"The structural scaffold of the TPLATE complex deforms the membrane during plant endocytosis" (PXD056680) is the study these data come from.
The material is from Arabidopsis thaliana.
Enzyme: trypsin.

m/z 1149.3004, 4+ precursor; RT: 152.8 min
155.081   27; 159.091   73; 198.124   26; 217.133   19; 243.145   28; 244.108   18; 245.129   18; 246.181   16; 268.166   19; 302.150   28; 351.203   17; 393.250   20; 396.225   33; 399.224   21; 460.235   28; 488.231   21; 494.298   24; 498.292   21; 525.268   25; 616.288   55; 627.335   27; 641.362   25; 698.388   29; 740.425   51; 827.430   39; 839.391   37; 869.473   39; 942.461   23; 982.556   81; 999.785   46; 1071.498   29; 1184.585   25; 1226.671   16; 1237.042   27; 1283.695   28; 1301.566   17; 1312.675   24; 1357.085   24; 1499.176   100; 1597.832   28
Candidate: [+57.0215]-GKPTSLVELPFGWQPGIQEGAADWDEDWDKLEDEGFTFVK
Probability correct: 0.15
Close rivals: GK[+57.0215]PTSLVELPFGWQPGIQEGAADWDEDWDKLEDEGFTFVK (0.15); something unlisted (0.70)
These differ only in where the modification sits.
Precursor neutral mass: 4593.172 Da
Fragment annotation for the first candidate:
155.081,int PG
159.091,imm. W
217.133,int PF-CO
243.145,b2
244.108,int GW
245.129,int PF
246.181,y2
268.166,int PGI
302.150,int PFG
393.250,y3
396.225,int QPGI
399.224,int PTSL
488.231,int PFGW
494.298,y4
498.292,int PTSLV
525.268,int PGIQE
616.288,int PFGWQ
627.335,int PTSLVE
641.362,b6
698.388,y6
740.425,b7
827.430,y7
869.473,b8
942.461,y8
982.556,b9
999.785,y26+++
1071.498,y9
1184.585,y10
1226.671,b11
1237.042,y21++
1283.695,b12
1301.566,y22++
1312.675,y11
1357.085,y23-NH3++
1499.176,y26++
1597.832,b14